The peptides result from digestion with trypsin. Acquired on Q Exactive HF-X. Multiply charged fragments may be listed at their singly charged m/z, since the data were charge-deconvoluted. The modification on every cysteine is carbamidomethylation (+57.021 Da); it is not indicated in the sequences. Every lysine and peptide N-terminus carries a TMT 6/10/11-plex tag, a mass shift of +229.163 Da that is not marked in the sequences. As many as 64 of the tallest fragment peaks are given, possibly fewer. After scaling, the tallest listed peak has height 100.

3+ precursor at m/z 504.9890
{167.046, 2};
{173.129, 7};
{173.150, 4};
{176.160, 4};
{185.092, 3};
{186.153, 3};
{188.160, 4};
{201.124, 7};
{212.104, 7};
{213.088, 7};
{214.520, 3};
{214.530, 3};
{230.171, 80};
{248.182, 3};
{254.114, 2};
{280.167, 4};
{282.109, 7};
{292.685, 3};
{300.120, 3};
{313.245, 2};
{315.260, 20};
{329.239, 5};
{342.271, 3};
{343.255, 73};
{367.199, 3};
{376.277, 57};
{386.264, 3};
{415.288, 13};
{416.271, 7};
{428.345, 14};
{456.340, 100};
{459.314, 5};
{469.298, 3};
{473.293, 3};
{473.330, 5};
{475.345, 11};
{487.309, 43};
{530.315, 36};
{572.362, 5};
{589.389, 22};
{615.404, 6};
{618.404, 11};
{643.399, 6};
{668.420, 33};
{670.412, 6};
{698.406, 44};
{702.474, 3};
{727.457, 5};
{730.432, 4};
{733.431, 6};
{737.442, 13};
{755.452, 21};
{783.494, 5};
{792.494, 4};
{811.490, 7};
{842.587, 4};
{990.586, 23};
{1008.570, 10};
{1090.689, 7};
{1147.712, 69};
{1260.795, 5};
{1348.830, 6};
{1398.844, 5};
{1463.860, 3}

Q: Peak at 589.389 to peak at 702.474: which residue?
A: Observed 113.085, residue mass 113.084, matched to leucine or isoleucine (L/I).

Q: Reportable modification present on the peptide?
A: Negative.

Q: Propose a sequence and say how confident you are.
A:
1. VSAPNLLNVK, near certain, 99%

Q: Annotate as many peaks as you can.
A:
y1+: 376.277
y2+: 475.345
y3+: 589.389
y4+: 702.474
b1+: 329.239
b2+: 416.271
b3+: 487.309
b5+: 698.406
b6+: 811.490
y3-NH3+: 572.362
b3-H2O+: 469.298
a3+: 459.314
a5+: 670.412
a6+: 783.494
tag ion: 230.171

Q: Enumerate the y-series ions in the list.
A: y1, y2, y3 and y4.

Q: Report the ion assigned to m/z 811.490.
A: m/z 811.490, ion b6+, the first 6 residues (VSAPNL), charge 1+.

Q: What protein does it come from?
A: Ribosome quality control complex subunit NEMF (NEMF, O60524), residues 1065 to 1074.

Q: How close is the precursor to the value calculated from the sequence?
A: Error in ppm: +0.7 (calculated m/z 504.9886).